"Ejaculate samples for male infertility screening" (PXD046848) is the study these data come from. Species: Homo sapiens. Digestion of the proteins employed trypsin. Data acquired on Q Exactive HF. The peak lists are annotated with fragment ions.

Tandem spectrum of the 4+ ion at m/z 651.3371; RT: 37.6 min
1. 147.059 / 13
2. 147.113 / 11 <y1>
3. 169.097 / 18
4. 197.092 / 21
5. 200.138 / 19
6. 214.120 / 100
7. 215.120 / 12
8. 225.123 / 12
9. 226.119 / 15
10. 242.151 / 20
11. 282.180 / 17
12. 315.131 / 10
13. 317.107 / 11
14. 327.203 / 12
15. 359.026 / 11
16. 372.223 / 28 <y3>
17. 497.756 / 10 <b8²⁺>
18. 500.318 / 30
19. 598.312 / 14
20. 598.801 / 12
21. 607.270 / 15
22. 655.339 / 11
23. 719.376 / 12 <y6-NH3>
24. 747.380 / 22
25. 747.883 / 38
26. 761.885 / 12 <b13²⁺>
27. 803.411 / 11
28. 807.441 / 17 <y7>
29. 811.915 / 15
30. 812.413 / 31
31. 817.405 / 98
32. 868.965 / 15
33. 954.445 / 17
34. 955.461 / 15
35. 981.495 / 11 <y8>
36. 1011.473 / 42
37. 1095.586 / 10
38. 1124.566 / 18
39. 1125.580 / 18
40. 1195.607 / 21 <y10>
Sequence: KLQC[+57.0215]VDLHVISNDVC[+71.0371]AQVHPQK
Assignment confidence: low, 40%
Lower-ranked matches: nothing close
Observed mass: 2601.319 Da